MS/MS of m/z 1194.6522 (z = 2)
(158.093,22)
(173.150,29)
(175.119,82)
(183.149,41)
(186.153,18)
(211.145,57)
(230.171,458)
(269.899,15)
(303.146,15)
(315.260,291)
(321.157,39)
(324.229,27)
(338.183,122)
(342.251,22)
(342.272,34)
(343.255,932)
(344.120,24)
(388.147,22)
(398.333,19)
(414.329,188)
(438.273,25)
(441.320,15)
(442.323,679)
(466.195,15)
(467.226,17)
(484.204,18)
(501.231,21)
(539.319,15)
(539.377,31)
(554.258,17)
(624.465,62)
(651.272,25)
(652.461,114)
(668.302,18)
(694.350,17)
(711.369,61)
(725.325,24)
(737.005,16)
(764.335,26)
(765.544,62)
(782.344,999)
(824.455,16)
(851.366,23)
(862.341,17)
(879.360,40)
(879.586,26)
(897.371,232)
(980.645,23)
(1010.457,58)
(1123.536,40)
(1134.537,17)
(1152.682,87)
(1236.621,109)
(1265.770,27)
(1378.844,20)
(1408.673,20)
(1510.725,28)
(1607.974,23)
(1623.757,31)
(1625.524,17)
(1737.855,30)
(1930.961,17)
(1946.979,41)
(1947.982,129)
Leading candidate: (tmt)-LVPLLNTGDIIIDGGNSEYR
Probability: 99%
Modified residues: a TMT 6/10/11-plex tag on the N-terminus
Theoretical neutral mass: 2387.2899 Da
Precursor error: -0.0 ppm
Matched intensity: 89%
Backbone bonds with an ion: 18 of 19
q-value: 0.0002
Protein match: 6-phosphogluconate dehydrogenase, decarboxylating (PGD, A0A8C0NZ22)
Observed mass: 2387.290 Da
Order not shown by the fragments: G8-D9
Fragment annotation:
(158.093,22) [y1-17]
(173.150,29) [unknown]
(175.119,82) [y1]
(183.149,41) [int. PL-28]
(186.153,18) [unknown]
(211.145,57) [int. PL]
(230.171,458) [cleaved tag]
(269.899,15) [unknown]
(303.146,15) [unknown]
(315.260,291) [a1]
(321.157,39) [y2-17]
(324.229,27) [int. PLL]
(338.183,122) [y2]
(342.251,22) [unknown]
(342.272,34) [unknown]
(343.255,932) [b1]
(344.120,24) [int. DGGN]
(388.147,22) [int. NTGD]
(398.333,19) [unknown]
(414.329,188) [a2]
(438.273,25) [int. PLLN]
(441.320,15) [unknown]
(442.323,679) [b2]
(466.195,15) [unknown]
(467.226,17) [y3]
(484.204,18) [unknown]
(501.231,21) [unknown]
(539.319,15) [int. PLLNT]
(539.377,31) [b3]
(554.258,17) [y4]
(624.465,62) [a4]
(651.272,25) [y5-17]
(652.461,114) [b4]
(668.302,18) [y5]
(694.350,17) [unknown]
(711.369,61) [unknown]
(725.325,24) [y6]
(737.005,16) [unknown]
(764.335,26) [y7-18]
(765.544,62) [b5]
(782.344,999) [y7]
(824.455,16) [unknown]
(851.366,23) [unknown]
(862.341,17) [unknown]
(879.360,40) [y8-18]
(879.586,26) [b6]
(897.371,232) [y8]
(980.645,23) [unknown]
(1010.457,58) [y9]
(1123.536,40) [y10]
(1134.537,17) [unknown]
(1152.682,87) [b9]
(1236.621,109) [y11]
(1265.770,27) [b10]
(1378.844,20) [b11]
(1408.673,20) [y13]
(1510.725,28) [unknown]
(1607.974,23) [unknown]
(1623.757,31) [y15]
(1625.524,17) [unknown]
(1737.855,30) [unknown]
(1930.961,17) [unknown]
(1946.979,41) [y18]
(1947.982,129) [unknown]

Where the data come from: The sample was prepared from Canis lupus familiaris. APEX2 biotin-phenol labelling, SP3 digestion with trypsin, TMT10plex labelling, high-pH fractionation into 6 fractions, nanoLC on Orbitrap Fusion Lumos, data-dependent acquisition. Recorded for this sample: strain: MDCK-II. Digested with trypsin. Instrument | Orbitrap Fusion Lumos.